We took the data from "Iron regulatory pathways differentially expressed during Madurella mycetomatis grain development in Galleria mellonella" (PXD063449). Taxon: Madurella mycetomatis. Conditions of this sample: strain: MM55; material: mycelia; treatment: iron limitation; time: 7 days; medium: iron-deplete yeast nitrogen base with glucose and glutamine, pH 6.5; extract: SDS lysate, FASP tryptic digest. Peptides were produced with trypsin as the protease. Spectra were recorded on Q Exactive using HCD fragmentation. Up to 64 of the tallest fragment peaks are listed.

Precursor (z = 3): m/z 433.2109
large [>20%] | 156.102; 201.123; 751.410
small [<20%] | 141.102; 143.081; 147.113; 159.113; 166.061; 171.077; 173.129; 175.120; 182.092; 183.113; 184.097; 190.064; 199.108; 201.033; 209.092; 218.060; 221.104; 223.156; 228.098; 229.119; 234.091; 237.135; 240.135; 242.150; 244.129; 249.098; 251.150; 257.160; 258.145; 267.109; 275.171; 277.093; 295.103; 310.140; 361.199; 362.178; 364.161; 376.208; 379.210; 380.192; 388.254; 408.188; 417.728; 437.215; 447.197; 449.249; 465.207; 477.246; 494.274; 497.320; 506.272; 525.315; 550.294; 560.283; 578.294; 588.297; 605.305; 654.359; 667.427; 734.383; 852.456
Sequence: DIGC[Carbamidomethyl]TPEHLQK
Match confidence: 99%
Also possible: none
Modifications: carbamidomethylation on C4
Formula: C54H88N16O19S
Theoretical neutral mass: 1296.6132 Da
Precursor error: -1.8 ppm
Share of listed intensity explained: 63%
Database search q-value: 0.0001
Protein's organism: Madurella mycetomatis
Measured neutral mass: 1296.611 Da
Order not fixed by the main ion series: D1-I2, G3-C4
Peaks accounted for: y1 (147.113), GC[Carbamidomethyl]-CO internal (190.064), TP internal (199.108), a2 (201.123), GC[Carbamidomethyl] internal (218.060), HL-CO internal (223.156), b2 (229.119), LQ internal (242.150), EH-H2O internal (249.098), HL internal (251.150), y2-H2O (257.160), a3 (258.145), EH internal (267.109), y2 (275.171), PEH internal (364.161), y6^2 (376.208), HLQ internal (379.210), EHL internal (380.192), y3 (388.254), y7-H2O^2 (417.728), TPEH internal (465.207), PEHL internal (477.246), y4 (525.315), PEHLQ internal (605.305), y5 (654.359), y6-NH3 (734.383), y6 (751.410), y7 (852.456)